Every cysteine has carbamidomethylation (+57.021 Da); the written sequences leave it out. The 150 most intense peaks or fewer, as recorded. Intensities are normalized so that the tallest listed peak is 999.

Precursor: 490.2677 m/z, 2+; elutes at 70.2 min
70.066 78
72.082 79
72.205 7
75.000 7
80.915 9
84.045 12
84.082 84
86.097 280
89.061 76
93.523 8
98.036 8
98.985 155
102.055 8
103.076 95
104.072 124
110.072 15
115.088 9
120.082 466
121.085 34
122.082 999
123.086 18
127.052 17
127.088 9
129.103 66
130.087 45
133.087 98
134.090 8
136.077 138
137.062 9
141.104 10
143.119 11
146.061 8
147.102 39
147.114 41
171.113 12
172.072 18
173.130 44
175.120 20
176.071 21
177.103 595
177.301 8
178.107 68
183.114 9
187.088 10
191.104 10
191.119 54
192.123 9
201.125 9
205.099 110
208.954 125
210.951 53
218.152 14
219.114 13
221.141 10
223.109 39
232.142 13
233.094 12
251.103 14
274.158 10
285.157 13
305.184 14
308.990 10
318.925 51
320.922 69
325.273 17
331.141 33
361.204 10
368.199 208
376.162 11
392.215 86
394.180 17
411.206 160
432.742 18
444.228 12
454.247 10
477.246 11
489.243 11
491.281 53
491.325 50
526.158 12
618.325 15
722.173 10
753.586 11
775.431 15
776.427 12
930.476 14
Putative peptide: GFGNLVSSAK
Chance of being right: 0.99
Mods: none; Molecular formula: C43H70N12O14; Monoisotopic mass: 978.5134 Da; Error: +7.5 ppm; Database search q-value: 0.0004; Measured neutral mass: 978.521 Da
Ion assignments:
- 177.10: a2
- 120.08: imm F
- 86.10: imm L/I
- 205.10: b2
- 392.22: y4
- 84.08: imm K-NH3
- 72.08: imm V
- 178.11: a2 isotope
- 129.10: y1-H2O
- 130.09: y1-NH3
- 147.11: y1
- 121.09: imm F isotope
- 775.43: y8
- 305.18: y3
- 218.15: y2
- 285.16: internal GNL
- 376.16: b4
- 187.09: b2-H2O
- 201.13: y2-NH3

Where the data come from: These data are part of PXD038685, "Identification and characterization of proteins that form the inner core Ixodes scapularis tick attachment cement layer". Species listed for the study: Ixodes scapularis and Oryctolagus cuniculus. The study identifies proteins forming the inner core layer of Ixodes scapularis attachment cement, aiming to find targets whose disruption would prevent tick feeding. Cement was isolated by laser-capture microdissection from cryosections of rabbit skin biopsies at sites where adult female ticks had been attached for 6 h or 24 h, and proteins were identified by LC-MS/MS, with unfed tick mouthparts used for comparison. Recorded for this sample: extract: urea protein extract, trypsin digest. Proteins were digested with trypsin. Data were collected on Q Exactive HF.